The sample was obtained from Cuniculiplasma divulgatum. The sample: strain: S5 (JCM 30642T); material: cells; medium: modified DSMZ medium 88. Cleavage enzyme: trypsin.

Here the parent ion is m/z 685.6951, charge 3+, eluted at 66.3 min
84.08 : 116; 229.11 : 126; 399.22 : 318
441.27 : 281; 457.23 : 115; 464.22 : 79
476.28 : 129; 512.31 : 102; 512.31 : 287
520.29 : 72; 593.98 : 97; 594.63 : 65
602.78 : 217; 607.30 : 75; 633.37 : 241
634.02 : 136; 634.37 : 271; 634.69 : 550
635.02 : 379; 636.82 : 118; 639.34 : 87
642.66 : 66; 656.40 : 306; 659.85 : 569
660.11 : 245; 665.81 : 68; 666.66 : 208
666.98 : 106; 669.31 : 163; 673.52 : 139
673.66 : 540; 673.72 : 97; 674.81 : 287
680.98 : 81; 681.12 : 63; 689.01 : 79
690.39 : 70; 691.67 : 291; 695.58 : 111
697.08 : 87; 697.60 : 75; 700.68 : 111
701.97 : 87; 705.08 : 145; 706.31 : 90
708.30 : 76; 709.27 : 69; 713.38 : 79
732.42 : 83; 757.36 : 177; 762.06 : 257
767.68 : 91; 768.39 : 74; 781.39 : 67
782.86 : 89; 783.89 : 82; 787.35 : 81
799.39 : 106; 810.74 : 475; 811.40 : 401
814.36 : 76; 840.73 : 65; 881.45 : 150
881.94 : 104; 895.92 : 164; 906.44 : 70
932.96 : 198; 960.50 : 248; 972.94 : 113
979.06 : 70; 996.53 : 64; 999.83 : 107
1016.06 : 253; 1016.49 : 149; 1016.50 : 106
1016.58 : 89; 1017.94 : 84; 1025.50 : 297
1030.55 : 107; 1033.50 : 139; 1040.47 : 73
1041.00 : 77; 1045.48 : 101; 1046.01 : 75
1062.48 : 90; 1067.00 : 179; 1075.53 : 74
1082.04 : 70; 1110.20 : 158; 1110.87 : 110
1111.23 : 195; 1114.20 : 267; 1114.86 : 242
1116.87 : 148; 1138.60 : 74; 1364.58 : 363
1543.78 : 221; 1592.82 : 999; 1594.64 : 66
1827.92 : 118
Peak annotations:
520.29 y(4)
633.37 y(5)
1543.78 y(13)
399.22 b(4)
512.31 b(5)
665.81 y(11)-NH3++
Best hit: IVDAIPVNENDEIIIMTR
Estimated confidence: toss-up, 60%